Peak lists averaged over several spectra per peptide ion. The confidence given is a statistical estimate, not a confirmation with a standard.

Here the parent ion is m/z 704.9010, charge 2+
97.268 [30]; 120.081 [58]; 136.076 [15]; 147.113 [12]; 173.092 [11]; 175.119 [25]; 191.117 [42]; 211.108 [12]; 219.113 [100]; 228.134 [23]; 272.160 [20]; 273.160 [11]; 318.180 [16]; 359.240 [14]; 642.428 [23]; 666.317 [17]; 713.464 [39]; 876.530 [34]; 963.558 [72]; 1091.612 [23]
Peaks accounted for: [(175.119, "y1 +R"), (359.240, "y3 +LA"), (642.428, "y6 +ALV"), (713.464, "y7 +A"), (876.530, "y8 +Y"), (963.558, "y9 +S"), (1091.612, "y10 +Q"), (219.113, "b2 +FA"), (318.180, "b3 +V"), (191.117, "a2"), (228.134, "int VQ"), (120.081, "Imm-F"), (136.076, "Imm-Y")]
Best match: FAVQSYAALVLAR
How sure: 99%
Modified residues: none; Calculated mass: 1407.7874 Da; Share of listed intensity explained: 81%; Bonds covered: 8 of 12; Protein: Alpha-2-macroglobulin (yfhM, P76578); Species: Escherichia coli; Residues whose order the peaks leave open: F1-A2, A8-V10, L11-A12

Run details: Taxon: Escherichia coli. Precursors were fragmented using HCD.